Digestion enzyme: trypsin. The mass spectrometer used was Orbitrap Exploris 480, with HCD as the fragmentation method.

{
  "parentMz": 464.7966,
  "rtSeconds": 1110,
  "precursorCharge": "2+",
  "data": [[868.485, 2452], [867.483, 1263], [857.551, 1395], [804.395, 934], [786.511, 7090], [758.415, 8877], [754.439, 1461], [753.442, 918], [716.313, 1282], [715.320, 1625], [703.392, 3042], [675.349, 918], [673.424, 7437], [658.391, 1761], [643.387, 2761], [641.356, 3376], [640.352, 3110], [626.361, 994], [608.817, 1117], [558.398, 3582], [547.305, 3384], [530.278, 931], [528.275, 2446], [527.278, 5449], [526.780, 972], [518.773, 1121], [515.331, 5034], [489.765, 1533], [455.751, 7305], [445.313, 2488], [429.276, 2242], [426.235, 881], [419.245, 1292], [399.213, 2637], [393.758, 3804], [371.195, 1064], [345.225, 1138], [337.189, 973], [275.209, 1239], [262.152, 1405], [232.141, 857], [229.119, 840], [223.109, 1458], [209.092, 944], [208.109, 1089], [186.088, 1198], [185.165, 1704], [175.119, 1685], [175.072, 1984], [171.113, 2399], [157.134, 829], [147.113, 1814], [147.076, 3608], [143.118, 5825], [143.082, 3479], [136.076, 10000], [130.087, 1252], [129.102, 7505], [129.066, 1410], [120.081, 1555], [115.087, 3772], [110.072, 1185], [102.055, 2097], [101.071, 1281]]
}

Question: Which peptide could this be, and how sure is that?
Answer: AALDIGIKK [99%]

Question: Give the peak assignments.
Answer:
- 147.113: y1
- 275.209: y2
- 445.313: y4
- 558.398: y5
- 673.424: y6
- 786.511: y7
- 393.758: y7^2
- 857.551: y8
- 429.276: y8^2
- 143.082: b2
- 371.195: b4
- 129.102: y1-18
- 130.087: y1-17
- 115.087: a2

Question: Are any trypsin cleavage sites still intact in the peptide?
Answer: n = 1; after K8.

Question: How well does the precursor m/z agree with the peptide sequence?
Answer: The error is +3.6 ppm relative to the theoretical m/z of 464.7949.

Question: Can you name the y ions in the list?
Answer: y1, y2, y4, y5, y6, y7 and y8.

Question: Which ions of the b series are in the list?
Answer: b2 and b4.